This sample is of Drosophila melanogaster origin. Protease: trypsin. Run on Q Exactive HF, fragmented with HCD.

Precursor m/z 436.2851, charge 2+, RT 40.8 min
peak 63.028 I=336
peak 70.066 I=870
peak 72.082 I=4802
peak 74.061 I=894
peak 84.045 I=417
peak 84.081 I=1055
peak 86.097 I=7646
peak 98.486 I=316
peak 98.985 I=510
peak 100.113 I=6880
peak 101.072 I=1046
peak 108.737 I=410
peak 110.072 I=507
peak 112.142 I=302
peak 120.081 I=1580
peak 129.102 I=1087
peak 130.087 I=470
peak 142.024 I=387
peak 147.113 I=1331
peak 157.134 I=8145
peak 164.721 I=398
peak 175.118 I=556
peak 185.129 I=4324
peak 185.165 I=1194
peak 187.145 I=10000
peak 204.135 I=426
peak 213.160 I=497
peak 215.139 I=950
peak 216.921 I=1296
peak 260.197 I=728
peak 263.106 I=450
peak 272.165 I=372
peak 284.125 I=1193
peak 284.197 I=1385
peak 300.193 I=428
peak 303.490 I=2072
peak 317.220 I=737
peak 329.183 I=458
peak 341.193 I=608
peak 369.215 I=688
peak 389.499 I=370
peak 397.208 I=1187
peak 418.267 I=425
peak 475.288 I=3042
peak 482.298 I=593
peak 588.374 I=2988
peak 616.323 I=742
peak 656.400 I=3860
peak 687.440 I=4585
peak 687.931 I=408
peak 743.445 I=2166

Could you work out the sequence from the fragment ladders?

The 2+ precursor ion, m/z 436.2851, has neutral mass 870.556 Da.

The y ions, taken from the C-terminus, build up from water plus a proton (19.018):
y1 147.113: +128.095 = K
y2 260.197: +113.084 = L/I
y3 317.220: +57.023 = G
y4 418.267: +101.047 = T
y5 475.288: +57.021 = G
y6 588.374: +113.086 = L/I
y7 687.440: +99.066 = V
Subtracting the last y ion from MH+: 184.12 = a gap that could be A + L/I

b ions, from the N-terminus, starting at a proton (1.007):
b2 185.129: +184.122 = a gap that could be A + L/I
b3 284.197: +99.068 = V

These steps get as far as <gap 184.122>VLGTGLK, leaving the gaps open. L = Leu or Ile.

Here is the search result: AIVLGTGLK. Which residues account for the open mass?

184.122 = AI (calculated 184.121)
Calculated mass 870.554 Da; observed 870.556 Da.

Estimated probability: 0.99
Ions assigned: imm(V) 72.082; imm(T) 74.061; imm(K-NH3) 84.081; imm(L/I) 86.097; y(1)-H2O 129.102; y(1)-NH3 130.087; y(1) 147.113; a(2) 157.134; b(2) 185.129; IV-CO internal 185.165; IV internal 213.160; y(2) 260.197; b(3) 284.197; y(3)-NH3 300.193; y(3) 317.220; LGTG internal 329.183; y(4) 418.267; y(5) 475.288; y(6) 588.374; y(7) 687.440